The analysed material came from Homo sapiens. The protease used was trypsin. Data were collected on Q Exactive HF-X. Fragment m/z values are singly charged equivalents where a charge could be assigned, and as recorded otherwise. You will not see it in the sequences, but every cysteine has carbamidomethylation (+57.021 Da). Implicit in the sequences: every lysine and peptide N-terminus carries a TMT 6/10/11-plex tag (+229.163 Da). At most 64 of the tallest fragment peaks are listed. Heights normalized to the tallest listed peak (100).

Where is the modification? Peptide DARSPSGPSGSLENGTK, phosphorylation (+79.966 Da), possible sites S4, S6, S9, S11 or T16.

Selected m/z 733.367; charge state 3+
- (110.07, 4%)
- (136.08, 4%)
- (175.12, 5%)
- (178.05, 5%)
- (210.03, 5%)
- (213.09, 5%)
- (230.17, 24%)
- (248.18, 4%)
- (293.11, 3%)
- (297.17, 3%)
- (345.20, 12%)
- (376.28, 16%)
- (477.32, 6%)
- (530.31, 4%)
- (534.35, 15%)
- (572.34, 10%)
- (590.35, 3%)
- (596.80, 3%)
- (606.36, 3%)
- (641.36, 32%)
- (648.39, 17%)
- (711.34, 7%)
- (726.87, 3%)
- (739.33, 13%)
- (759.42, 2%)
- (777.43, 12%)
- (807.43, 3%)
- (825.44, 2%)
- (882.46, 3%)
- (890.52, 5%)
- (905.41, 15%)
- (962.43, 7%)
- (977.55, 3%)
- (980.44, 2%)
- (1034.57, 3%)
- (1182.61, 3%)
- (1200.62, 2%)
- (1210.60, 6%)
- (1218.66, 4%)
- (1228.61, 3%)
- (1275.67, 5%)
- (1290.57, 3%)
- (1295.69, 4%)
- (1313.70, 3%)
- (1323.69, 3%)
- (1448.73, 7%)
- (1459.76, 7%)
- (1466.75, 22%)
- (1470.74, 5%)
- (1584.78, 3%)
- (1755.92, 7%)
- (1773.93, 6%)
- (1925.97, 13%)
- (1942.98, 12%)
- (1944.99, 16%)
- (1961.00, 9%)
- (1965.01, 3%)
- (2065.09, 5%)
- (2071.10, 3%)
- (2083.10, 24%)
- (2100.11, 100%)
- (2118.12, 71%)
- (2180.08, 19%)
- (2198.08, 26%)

For b4 at 739.33 and y13 at 1459.76, S4 gives a match and placement on S6 gives none. Evidence: b4 at 739.33, y11 at 1275.67 and y13 at 1459.76. Fits S4. Does not fit S9. b4 at 739.33, y11 at 1275.67 and y13 at 1459.76: consistent with S4, not with S11. S4 is the site: DARS(ph)PSGPSGSLENGTK.

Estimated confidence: almost certain, 98%
Labelled peaks:
* 376.28 = y1
* 477.32 = y2
* 534.35 = y3
* 648.39 = y4
* 777.43 = y5
* 890.52 = y6
* 977.55 = y7
* 1034.57 = y8
* 1218.66 = y10
* 1275.67 = y11
* 1459.76 = y13
* 345.20 = b1
* 572.34 = b3
* 739.33 = b4
* 980.44 = b7
* 711.34 = b12^2
* 759.42 = y5-H2O
* 1755.92 = y16-H3PO4
* 641.36 = b4-H3PO4
* 825.44 = b6-H3PO4
* 905.41 = b6-H2O
* 882.46 = b7-H3PO4
* 962.43 = b7-H2O
* 1210.60 = b11-H3PO4
* 1290.57 = b11-H2O
* 1323.69 = b12-H3PO4
* 726.87 = b13-H3PO4^2
* 2198.08 = p
* 230.17 = tag ion